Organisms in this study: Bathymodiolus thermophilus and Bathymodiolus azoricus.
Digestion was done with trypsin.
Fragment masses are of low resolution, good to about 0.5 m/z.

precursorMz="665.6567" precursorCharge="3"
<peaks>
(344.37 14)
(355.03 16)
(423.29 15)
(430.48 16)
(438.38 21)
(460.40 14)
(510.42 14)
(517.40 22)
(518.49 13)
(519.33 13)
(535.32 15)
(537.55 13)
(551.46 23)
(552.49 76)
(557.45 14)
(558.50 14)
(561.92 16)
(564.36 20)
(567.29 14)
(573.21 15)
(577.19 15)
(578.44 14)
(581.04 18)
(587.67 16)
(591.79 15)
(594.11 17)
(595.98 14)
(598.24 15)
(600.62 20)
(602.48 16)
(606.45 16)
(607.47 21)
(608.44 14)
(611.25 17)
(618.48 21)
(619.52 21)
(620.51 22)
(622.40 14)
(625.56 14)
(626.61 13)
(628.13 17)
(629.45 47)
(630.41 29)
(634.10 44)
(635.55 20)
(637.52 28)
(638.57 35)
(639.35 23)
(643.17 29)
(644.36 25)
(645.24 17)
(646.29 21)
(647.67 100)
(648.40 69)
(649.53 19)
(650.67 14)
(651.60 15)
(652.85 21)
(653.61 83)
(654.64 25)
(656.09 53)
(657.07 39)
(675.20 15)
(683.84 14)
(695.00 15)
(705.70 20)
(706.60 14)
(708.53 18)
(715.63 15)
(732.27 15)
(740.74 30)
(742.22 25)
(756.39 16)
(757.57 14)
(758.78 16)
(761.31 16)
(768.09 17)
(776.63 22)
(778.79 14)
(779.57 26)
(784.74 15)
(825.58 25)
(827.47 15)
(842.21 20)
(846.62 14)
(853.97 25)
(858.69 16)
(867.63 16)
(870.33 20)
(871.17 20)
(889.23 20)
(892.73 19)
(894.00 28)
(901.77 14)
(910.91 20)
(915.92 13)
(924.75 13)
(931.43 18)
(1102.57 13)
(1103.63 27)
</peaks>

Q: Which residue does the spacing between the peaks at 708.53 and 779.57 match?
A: The observed gap, 71.04, agrees with the residue mass of alanine (A), 71.04.

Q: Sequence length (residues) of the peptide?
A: 18 residues.

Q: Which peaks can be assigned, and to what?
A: 552.49 = b_10²⁺; 629.45 = b_6-H2O; 1103.63 = b_10; 779.57 = y_7; 825.58 = y_15²⁺; 607.47 = y_5; 618.48 = y_11²⁺; 892.73 = y_8; 708.53 = y_6; 768.09 = y_14²⁺; 561.92 = y_10²⁺; 675.20 = y_12²⁺; 695.00 = b_13²⁺; 460.40 = y_4

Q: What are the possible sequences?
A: EDTDSVIIDDLATFQNAK
Confidence: very strong, 99%

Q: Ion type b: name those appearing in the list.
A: b10 and b13.